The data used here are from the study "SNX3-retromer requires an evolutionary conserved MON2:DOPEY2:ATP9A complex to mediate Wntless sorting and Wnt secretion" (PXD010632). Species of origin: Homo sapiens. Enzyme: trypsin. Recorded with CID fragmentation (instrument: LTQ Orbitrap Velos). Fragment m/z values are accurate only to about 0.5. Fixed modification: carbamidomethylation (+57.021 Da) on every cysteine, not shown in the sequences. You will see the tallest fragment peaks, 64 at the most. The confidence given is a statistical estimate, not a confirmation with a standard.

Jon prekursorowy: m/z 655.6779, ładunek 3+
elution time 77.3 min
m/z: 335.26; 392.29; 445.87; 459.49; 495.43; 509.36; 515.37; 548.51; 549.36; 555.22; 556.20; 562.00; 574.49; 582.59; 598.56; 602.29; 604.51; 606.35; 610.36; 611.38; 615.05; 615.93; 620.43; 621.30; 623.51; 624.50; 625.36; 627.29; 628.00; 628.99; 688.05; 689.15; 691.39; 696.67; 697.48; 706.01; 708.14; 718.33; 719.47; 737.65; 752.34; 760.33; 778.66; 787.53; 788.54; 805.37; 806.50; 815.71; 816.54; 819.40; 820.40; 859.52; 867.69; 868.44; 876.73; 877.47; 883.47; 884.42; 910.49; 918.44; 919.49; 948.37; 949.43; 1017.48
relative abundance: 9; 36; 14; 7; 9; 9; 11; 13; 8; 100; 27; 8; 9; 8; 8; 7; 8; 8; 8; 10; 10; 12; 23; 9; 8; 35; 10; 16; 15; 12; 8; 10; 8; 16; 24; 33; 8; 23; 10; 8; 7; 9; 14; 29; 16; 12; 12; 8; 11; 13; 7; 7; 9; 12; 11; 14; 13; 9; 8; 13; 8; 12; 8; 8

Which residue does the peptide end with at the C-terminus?
The residue is arginine (R).

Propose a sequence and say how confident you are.
1. IVETHQPIVETYYGPGR[+6.0201] (99%)

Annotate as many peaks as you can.
335.26 y3; 392.29 y4; 509.36 b9(2+); 555.22 y5; 556.20 y5+i; 624.50 b11(2+); 691.39 b6-NH3; 706.01 b12(2+); 718.33 y6; 719.47 y6+i; 787.53 b13(2+); 805.37 b7; 819.40 y7; 820.40 y7+i; 918.44 b8; 919.49 b8+i; 948.37 y8; 949.43 y8+i; 1017.48 b9

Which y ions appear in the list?
y3, y4, y5, y6, y7 and y8.

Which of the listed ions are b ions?
b7, b8, b9, b11, b12 and b13.

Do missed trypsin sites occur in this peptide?
No missed cleavages.

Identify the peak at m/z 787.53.
That's b13(2+) at m/z 787.53, in other words the first 13 residues (IVETHQPIVETYY), charge 2+.